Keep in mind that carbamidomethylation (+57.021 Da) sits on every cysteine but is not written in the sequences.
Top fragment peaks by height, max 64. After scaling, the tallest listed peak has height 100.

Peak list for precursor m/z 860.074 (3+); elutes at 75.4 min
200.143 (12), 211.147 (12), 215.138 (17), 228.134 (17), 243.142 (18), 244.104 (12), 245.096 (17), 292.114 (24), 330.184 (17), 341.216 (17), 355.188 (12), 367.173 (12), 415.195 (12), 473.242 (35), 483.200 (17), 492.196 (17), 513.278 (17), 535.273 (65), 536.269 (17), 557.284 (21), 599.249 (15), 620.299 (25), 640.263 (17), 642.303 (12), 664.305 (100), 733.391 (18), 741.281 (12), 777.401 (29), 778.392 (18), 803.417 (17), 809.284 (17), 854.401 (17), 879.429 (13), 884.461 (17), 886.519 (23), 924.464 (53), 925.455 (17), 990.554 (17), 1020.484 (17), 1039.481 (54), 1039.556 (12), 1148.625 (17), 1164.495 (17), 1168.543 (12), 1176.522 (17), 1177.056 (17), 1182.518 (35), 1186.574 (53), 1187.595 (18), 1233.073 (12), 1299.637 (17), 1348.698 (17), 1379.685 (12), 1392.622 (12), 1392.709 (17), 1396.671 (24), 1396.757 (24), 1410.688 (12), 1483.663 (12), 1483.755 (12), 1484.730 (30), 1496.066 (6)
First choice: LLEETEAGHDSPLFDFIESCLR 0.90
PTMs: only the fixed ones
Calculated monoisotopic mass: 2577.2057 Da
Explained intensity: 41%
Cleavages seen: 10 of 21
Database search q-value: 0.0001
Neutral mass: 2577.200 Da
Order not fixed by the main ion series: E3-S11, S19-R22
Ions assigned: y4 535.273, y5 664.305, int(PLFDFI) 733.391, y6 777.401, precursor-NH3+++ 854.401, y7 924.464, y8 1039.481, b11-H2O 1164.495, y9-H2O 1168.543, y20++ 1176.522, b11 1182.518, y9 1186.574, y21++ 1233.073, y10 1299.637, y11-NH3 1379.685, y11 1396.671

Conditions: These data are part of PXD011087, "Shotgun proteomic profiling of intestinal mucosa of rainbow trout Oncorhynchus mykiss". The sample was sourced from Oncorhynchus mykiss. Rainbow trout were bath-exposed to Yersinia ruckeri biotype 1 (CSF007-82) or biotype 2 (A7959-11), or mock-exposed to sterile broth, and the posterior intestinal mucosa was sampled to profile proteome changes. Pools of three fish form three biological replicates per group; these runs are the information-dependent acquisition runs at 3 days post exposure. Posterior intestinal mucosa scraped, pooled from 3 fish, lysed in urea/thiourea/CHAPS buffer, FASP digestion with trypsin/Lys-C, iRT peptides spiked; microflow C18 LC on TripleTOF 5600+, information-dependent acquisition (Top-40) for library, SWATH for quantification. Recorded for this sample: material: posterior intestinal mucosa; treatment: Yersinia ruckeri biotype 1 (CSF007-82) bath exposure; time: 3 days post exposure; extract: FASP tryptic digest. The enzyme used for digestion was trypsin. Mass spectrometer used: TripleTOF 5600.